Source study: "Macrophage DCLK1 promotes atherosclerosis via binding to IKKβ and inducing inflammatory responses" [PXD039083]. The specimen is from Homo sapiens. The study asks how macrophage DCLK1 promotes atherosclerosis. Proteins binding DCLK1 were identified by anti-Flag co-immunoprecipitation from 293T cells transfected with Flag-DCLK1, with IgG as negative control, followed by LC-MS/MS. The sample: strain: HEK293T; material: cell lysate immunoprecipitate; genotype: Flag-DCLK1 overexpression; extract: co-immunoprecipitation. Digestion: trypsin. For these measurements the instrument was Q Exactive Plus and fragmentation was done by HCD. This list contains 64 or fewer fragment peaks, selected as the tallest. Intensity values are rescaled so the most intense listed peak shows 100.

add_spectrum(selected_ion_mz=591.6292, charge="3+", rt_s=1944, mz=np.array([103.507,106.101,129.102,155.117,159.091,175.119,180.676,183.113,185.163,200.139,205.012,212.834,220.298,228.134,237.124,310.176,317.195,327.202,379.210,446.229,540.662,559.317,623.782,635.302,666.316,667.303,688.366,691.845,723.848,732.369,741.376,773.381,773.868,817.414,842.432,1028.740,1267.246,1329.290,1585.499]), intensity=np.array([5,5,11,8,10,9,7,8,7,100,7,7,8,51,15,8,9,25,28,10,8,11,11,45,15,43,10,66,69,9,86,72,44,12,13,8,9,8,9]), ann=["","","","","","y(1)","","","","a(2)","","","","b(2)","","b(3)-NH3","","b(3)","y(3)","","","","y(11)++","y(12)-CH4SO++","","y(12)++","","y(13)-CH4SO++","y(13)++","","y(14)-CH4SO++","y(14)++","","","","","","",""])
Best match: NIVLSGGSTM(ox)FRDFGR
Probability: 90%
Formula: C76H121N23O24S | Monoisotopic mass: 1771.8676 Da | Error: -1.0 ppm | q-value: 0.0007 | From protein: Actin-related protein 3 (ACTR3, P61158) | Location: 318-333 | Observed mass: 1771.866 Da